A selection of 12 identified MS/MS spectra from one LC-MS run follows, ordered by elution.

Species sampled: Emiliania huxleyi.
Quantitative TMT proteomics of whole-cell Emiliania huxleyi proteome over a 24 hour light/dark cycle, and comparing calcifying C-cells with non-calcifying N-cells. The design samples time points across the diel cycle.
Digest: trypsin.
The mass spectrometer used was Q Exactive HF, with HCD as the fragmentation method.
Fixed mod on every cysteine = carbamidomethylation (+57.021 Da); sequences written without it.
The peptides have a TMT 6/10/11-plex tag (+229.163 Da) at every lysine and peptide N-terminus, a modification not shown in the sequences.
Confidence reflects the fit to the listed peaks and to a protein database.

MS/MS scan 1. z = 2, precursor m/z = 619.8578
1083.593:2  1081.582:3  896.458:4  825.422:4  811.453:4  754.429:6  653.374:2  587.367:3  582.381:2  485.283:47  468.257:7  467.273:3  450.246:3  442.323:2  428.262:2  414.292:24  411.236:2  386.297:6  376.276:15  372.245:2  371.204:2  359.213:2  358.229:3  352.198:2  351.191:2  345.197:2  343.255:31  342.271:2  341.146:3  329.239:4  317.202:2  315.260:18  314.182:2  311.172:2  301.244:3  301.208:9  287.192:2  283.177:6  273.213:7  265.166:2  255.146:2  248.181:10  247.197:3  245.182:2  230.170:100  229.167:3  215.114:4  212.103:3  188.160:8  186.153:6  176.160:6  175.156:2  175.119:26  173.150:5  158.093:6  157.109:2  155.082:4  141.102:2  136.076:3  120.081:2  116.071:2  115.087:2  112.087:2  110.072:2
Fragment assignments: 175.12 [y1], 428.26 [y4], 485.28 [y5], 825.42 [y9], 896.46 [y10], 343.26 [b1], 414.29 [b2], 582.38 [b4], 754.43 [b6], 811.45 [b7], 157.11 [y1-H2O], 158.09 [y1-NH3], 314.18 [y3-NH3], 411.24 [y4-NH3], 468.26 [y5-NH3], 315.26 [a1], 386.30 [a2], 155.08 [internal-GP], 212.10 [internal-GPG], 311.17 [internal-GPGV], 341.15 [internal-PAGD], 112.09 [imm(R-NH3)], 230.17 [tag ion]
Peptide candidates:
#1 LAPAGDGPGVR: 0.99
Molecular formula: C51[13C]4H92N15[15N]O16
Observed mass: 1237.701 Da

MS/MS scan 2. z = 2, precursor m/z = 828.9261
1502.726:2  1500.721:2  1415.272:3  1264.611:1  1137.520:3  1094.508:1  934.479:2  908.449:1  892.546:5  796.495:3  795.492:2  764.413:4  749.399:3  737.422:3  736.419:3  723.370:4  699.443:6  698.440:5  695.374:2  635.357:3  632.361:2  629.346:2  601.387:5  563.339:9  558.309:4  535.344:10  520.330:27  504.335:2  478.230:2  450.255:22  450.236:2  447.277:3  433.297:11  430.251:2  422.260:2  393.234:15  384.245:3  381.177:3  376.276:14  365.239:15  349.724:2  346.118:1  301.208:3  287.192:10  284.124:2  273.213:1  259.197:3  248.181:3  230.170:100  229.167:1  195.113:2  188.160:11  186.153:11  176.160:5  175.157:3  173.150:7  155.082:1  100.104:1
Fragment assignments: 376.28 [y1], 433.30 [y2], 520.33 [y3], 635.36 [y4], 749.40 [y5], 934.48 [y7], 1094.51 [y8], 1264.61 [y10], 393.23 [b1], 450.26 [b2], 563.34 [b3], 723.37 [b4], 908.45 [b6], 1137.52 [b8], 365.24 [a1], 422.26 [a2], 535.34 [a3], 695.37 [a4], 346.12 [internal-CGQ], 230.17 [tag ion]
Peptide candidates:
#1 YGLCGQNDSGK: 0.99
Molecular formula: C64[13C]8H115N17[15N]2O23S
Observed mass: 1655.838 Da
Likely also present: GPPPGEPPPPAGK (2+, m/z 828.48): 384.25 [b2], 504.34 [y3], 601.39 [y4], 698.44 [y5], 764.41 [b6], 795.49 [y6], 892.55 [y7]

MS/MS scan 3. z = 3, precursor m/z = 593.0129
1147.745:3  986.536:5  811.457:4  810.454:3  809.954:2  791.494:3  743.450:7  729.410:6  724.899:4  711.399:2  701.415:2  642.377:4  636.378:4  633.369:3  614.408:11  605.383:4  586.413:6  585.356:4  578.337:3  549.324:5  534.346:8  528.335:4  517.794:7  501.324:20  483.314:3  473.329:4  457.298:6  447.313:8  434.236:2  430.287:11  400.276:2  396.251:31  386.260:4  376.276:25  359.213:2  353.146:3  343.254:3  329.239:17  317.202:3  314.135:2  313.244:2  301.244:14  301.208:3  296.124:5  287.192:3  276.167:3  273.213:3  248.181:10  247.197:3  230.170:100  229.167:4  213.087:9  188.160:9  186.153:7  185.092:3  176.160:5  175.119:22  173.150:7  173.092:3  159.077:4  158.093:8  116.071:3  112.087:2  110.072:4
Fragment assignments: 175.12 [y1], 276.17 [y2], 434.24 [y4], 791.49 [y5], 396.25 [y5++], 517.79 [y8++], 724.90 [y12++], 329.24 [b1], 430.29 [b2], 501.32 [b3], 614.41 [b4], 743.45 [b5], 986.54 [b8], 158.09 [y1-NH3], 483.31 [b3-H2O], 301.24 [a1], 473.33 [a3], 586.41 [a4], 112.09 [imm(R-NH3)], 230.17 [tag ion]
Peptide candidates:
#1 VTAIEAGDKGTTR: 0.99
Molecular formula: C70[13C]8H135N19[15N]2O25
Observed mass: 1776.017 Da
Likely also present: GLGAGGSPDTGAASAK (3+, m/z 592.33): 376.28 [y1], 400.28 [b2], 447.31 [y2], 457.30 [b3], 528.34 [b4], 534.35 [y3], 585.36 [b5], 605.38 [y4], 642.38 [b6], 729.41 [b7]

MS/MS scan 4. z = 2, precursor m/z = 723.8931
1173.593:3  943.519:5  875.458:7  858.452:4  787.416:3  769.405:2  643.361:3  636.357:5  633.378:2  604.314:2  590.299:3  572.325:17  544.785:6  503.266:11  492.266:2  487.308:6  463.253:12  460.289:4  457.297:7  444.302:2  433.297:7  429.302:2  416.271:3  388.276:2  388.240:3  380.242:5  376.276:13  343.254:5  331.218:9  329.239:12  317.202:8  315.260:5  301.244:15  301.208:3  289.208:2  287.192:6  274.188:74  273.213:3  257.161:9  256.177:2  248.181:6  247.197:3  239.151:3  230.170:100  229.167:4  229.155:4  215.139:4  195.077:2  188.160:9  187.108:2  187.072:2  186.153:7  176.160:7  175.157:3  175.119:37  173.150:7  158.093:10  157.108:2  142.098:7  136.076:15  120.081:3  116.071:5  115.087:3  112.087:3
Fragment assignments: 175.12 [y1], 274.19 [y2], 875.46 [y9], 329.24 [b1], 457.30 [b2], 572.33 [b3], 643.36 [b4], 787.42 [b6], 858.45 [b7], 1173.59 [b10], 157.11 [y1-H2O], 158.09 [y1-NH3], 256.18 [y2-H2O], 257.16 [y2-NH3], 769.41 [b6-H2O], 301.24 [a1], 429.30 [a2], 112.09 [imm(R-NH3)], 230.17 [tag ion]
Peptide candidates:
#1 VQDAGSALSDVR: 0.99
Molecular formula: C57[13C]4H104N17[15N]O22
Observed mass: 1445.772 Da

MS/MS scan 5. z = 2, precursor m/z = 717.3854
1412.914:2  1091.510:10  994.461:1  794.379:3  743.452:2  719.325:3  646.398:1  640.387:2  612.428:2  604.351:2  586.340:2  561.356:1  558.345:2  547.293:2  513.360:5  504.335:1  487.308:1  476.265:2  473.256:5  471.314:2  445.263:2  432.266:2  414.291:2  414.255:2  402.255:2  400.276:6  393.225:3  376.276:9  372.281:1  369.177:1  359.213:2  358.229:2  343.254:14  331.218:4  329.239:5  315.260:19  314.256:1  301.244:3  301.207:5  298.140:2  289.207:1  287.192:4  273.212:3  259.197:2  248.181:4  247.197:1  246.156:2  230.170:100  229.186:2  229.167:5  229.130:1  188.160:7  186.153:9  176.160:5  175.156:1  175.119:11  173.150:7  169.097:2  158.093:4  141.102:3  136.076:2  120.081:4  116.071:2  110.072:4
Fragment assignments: 175.12 [y1], 246.16 [y2], 393.23 [y3], 794.38 [y8], 994.46 [y10], 1091.51 [y11], 343.25 [b1], 640.39 [b4], 158.09 [y1-NH3], 229.13 [y2-NH3], 315.26 [a1], 298.14 [internal-PAE], 369.18 [internal-PAEA], 120.08 [imm(F)], 230.17 [tag ion]
Peptide candidates:
#1 LPAEAGSGEFAR: 0.99
Molecular formula: C60[13C]4H101N16[15N]O20
Observed mass: 1432.756 Da

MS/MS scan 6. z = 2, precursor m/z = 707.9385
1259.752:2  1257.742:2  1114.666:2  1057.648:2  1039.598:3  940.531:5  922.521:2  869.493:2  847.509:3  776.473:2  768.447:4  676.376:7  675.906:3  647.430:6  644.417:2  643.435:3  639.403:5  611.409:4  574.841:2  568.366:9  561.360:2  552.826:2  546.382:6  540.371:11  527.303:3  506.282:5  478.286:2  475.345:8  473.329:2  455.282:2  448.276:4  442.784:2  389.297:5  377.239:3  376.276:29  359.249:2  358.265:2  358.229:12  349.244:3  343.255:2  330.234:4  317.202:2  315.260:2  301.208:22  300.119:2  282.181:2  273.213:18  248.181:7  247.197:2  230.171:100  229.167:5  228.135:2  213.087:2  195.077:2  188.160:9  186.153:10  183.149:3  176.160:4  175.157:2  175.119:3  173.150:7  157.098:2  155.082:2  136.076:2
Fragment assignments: 376.28 [y1], 475.35 [y2], 546.38 [y3], 647.43 [y4], 776.47 [y5], 847.51 [y6], 1057.65 [y8], 1114.67 [y9], 301.21 [b1], 358.23 [b2], 455.28 [b3], 568.37 [b4], 639.40 [b5], 768.45 [b6], 869.49 [b7], 940.53 [b8], 1039.60 [b9], 358.27 [y1-H2O], 359.25 [y1-NH3], 922.52 [b8-H2O], 273.21 [a1], 330.23 [a2], 540.37 [a4], 611.41 [a5], 282.18 [internal-PLA], 230.17 [tag ion]
Peptide candidates:
#1 AGPLAETAVK: 0.99
Molecular formula: C58[13C]8H113N13[15N]2O18
Observed mass: 1413.862 Da

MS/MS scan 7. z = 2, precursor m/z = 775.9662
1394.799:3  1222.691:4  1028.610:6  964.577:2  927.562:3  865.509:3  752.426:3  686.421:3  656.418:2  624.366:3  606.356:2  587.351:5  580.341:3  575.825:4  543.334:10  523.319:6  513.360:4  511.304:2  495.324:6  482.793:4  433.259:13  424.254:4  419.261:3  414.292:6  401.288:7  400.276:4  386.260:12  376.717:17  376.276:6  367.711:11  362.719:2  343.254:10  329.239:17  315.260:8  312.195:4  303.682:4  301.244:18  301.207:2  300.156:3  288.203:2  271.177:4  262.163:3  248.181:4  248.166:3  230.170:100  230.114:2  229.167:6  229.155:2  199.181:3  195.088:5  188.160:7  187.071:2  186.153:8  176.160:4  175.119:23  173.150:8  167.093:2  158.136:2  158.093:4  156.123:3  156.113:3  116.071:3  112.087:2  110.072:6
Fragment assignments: 175.12 [y1], 288.20 [y2], 401.29 [y3], 587.35 [y5], 686.42 [y6], 927.56 [y8], 1028.61 [y9], 1222.69 [y11], 329.24 [b1], 386.26 [b2], 523.32 [b3], 624.37 [b4], 752.43 [b5], 865.51 [b6], 433.26 [b6++], 964.58 [b7], 482.79 [b7++], 511.30 [b8++], 575.83 [b9++], 158.09 [y1-NH3], 271.18 [y2-NH3], 606.36 [b4-H2O], 424.25 [b6-H2O++], 301.24 [a1], 495.32 [a3], 300.16 [internal-GEI], 110.07 [imm(H)], 112.09 [imm(R-NH3)], 230.17 [tag ion]
Peptide candidates:
#1 VGHTQLVGEIIR: 0.99
Molecular formula: C66[13C]4H120N19[15N]O19
Observed mass: 1549.918 Da

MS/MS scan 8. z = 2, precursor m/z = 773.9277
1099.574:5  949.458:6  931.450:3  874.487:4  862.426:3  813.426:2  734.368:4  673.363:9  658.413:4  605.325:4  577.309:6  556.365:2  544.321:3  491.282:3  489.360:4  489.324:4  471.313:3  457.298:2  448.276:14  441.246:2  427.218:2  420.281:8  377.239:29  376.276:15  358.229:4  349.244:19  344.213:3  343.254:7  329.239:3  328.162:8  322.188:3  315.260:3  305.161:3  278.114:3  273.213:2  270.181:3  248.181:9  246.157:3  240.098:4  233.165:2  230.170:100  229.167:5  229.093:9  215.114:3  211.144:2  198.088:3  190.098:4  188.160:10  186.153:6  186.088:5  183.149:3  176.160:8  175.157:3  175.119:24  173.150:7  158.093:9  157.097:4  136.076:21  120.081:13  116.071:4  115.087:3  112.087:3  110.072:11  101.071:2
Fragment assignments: 175.12 [y1], 544.32 [y5], 673.36 [y6], 1099.57 [y10], 377.24 [b1], 448.28 [b2], 658.41 [b4], 874.49 [b6], 158.09 [y1-NH3], 215.11 [y2-NH3], 349.24 [a1], 420.28 [a2], 427.22 [internal-PLTD], 101.07 [imm(Q)], 112.09 [imm(R-NH3)], 120.08 [imm(F)], 230.17 [tag ion]
Peptide candidates:
#1 FAPLTDEQAIGR: 0.99
Molecular formula: C66[13C]4H112N17[15N]O21
Observed mass: 1545.841 Da

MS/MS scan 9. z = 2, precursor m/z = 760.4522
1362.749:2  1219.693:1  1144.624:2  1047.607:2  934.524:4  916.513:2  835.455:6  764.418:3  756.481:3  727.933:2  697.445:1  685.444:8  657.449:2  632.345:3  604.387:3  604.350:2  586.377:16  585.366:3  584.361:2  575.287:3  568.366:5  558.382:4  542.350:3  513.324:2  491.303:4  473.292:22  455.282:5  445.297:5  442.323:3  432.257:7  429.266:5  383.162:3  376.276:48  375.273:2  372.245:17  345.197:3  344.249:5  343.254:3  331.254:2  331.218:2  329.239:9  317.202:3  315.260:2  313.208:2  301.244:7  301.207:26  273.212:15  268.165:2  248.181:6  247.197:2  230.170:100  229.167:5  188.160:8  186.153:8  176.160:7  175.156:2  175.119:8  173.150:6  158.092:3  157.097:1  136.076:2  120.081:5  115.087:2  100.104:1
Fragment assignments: 376.28 [y1], 491.30 [y2], 604.39 [y3], 764.42 [y4], 835.46 [y5], 934.52 [y6], 1047.61 [y7], 1219.69 [y9], 301.21 [b1], 372.25 [b2], 473.29 [b3], 586.38 [b4], 685.44 [b5], 756.48 [b6], 916.51 [b7], 1144.62 [b9], 455.28 [b3-H2O], 568.37 [b4-H2O], 273.21 [a1], 344.25 [a2], 445.30 [a3], 558.38 [a4], 657.45 [a5], 230.17 [tag ion]
Peptide candidates:
#1 AATLVACLDK: 0.99
Molecular formula: C61[13C]8H120N14[15N]2O19S
Observed mass: 1518.890 Da

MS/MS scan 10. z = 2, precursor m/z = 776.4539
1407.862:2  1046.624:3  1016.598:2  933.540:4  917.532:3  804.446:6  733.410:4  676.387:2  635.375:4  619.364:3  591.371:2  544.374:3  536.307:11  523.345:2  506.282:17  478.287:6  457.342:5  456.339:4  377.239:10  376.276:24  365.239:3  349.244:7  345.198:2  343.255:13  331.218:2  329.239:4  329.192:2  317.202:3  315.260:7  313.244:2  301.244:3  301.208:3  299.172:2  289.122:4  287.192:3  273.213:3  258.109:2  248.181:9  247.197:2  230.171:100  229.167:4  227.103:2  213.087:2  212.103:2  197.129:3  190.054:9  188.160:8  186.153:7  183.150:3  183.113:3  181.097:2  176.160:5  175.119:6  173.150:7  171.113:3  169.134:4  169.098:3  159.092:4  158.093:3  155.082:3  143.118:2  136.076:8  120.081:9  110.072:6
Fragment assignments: 376.28 [y1], 536.31 [y2], 635.38 [y3], 933.54 [y7], 1046.62 [y8], 377.24 [b1], 506.28 [b2], 619.36 [b3], 676.39 [b4], 733.41 [b5], 804.45 [b6], 917.53 [b7], 1016.60 [b8], 349.24 [a1], 478.29 [a2], 591.37 [a3], 299.17 [internal-LGGA], 120.08 [imm(F)], 230.17 [tag ion]
Peptide candidates:
#1 FELGGALVCK: 0.99
Molecular formula: C65[13C]8H120N14[15N]2O18S
Observed mass: 1550.893 Da

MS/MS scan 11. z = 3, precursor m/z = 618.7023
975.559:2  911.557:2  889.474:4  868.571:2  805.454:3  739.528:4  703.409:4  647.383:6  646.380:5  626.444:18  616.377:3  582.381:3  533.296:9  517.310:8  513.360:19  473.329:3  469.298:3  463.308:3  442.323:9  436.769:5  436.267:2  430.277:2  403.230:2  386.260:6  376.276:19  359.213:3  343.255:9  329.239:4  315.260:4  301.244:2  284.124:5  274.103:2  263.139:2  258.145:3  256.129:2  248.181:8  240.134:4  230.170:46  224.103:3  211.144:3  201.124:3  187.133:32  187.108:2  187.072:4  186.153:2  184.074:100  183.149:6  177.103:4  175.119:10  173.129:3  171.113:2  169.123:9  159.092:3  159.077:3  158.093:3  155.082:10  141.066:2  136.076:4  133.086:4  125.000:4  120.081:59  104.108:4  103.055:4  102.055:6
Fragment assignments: 175.12 [y1], 430.28 [y4], 517.31 [y5], 616.38 [y6], 703.41 [y7], 889.47 [y9], 343.26 [b1], 442.32 [b2], 513.36 [b3], 626.44 [b4], 739.53 [b5], 868.57 [b6], 158.09 [y1-NH3], 315.26 [a1], 102.06 [imm(E)], 230.17 [tag ion]
Peptide candidates:
#1 LVALLEPGESVSAALR: 0.99
Molecular formula: C80[13C]4H145N20[15N]O25
Observed mass: 1853.085 Da

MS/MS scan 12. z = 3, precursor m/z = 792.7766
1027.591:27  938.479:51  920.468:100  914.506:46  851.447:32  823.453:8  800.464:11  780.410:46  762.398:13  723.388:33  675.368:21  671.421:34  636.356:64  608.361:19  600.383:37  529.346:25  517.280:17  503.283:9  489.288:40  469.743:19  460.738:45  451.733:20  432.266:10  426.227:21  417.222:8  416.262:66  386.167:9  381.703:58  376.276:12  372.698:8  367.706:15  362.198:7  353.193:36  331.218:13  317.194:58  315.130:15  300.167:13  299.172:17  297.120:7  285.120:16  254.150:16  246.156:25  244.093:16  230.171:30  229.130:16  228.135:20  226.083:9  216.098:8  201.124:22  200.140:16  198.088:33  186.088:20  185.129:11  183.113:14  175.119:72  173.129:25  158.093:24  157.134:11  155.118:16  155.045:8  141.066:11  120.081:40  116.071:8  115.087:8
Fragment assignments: 175.12 [y1], 246.16 [y2], 317.19 [y3], 416.26 [y4], 529.35 [y5], 600.38 [y6], 671.42 [y7], 800.46 [y8], 914.51 [y9], 1027.59 [y10], 331.22 [b1], 432.27 [b2], 489.29 [b3], 636.36 [b4], 723.39 [b5], 780.41 [b6], 851.45 [b7], 938.48 [b8], 158.09 [y1-NH3], 229.13 [y2-NH3], 300.17 [y3-NH3], 762.40 [b6-H2O], 920.47 [b8-H2O], 608.36 [a4], 823.45 [a7], 157.13 [internal-LA-CO], 173.13 [internal-SL-CO], 183.11 [internal-SL-H2O], 185.13 [internal-LA], 186.09 [internal-AN], 198.09 [internal-SGA-H2O], 200.14 [internal-NL-CO], 201.12 [internal-SL], 216.10 [internal-SGA], 226.08 [internal-NE-H2O], 228.14 [internal-NL], 244.09 [internal-NE], 297.12 [internal-NEA-H2O], 299.17 [internal-LAN], 315.13 [internal-NEA], 386.17 [internal-NEAA], 120.08 [imm(F)], 230.17 [tag ion]
Peptide candidates:
#1 TTGFSGASLANLLNEAAIVAAR: 0.99
Molecular formula: C101[13C]4H175N28[15N]O33
Observed mass: 2375.308 Da